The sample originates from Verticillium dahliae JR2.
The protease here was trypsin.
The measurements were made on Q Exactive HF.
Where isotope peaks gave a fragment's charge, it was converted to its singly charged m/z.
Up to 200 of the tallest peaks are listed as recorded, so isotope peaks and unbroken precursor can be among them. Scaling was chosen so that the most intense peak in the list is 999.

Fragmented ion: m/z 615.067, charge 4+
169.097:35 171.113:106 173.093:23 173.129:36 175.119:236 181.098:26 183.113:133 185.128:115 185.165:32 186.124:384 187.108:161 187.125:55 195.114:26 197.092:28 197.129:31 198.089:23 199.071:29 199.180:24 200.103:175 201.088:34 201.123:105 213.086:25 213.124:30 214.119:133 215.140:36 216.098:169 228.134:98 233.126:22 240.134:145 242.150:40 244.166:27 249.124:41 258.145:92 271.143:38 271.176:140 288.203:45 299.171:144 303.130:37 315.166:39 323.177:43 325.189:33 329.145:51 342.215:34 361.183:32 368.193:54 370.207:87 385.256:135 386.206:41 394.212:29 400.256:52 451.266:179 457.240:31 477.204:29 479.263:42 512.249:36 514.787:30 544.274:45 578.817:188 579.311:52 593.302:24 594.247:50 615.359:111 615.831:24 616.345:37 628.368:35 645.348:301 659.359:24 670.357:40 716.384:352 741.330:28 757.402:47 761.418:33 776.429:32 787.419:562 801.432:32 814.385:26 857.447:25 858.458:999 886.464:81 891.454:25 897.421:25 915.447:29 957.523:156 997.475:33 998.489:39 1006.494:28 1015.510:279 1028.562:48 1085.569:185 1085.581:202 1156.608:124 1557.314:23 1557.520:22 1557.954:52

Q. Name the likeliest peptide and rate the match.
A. GVTNSAEKQEASVAGAVAAAH[Carbamidomethyl]YIR - 0.90

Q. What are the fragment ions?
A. 175.119 [y1] | 288.203 [y2] | 451.266 [y3] | 645.348 [y4] | 323.177 [y4(2+)] | 716.384 [y5] | 787.419 [y6] | 394.212 [y6(2+)] | 858.458 [y7] | 957.523 [y8] | 479.263 [y8(2+)] | 1028.562 [y9] | 514.787 [y9(2+)] | 1085.581 [y10] | 1156.608 [y11] | 578.817 [y11(2+)] | 386.206 [y11(3+)] | 258.145 [b3] | 915.447 [b9] | 271.176 [y2-17] | 891.454 [y17-17(2+)] | 240.134 [b3-18] | 512.249 [b6-18] | 169.097 [int. SV-18] | 171.113 [int. VA] | 173.093 [int. AE-28] | 173.129 [int. VT-28] | 183.113 [int. VT-18] | 187.108 [int. SV] | 198.089 [int. TN-18] | 200.103 [int. AGA] | 201.088 [int. AE] | 201.123 [int. VT] | 214.119 [int. AAA] | 216.098 [int. TN] | 228.134 [int. VAG] | 242.150 [int. AVA] | 299.171 [int. VAGA] | 303.130 [int. TNS] | 315.166 [int. VTN] | 329.145 [int. QEA] | 457.240 [int. AEKQ]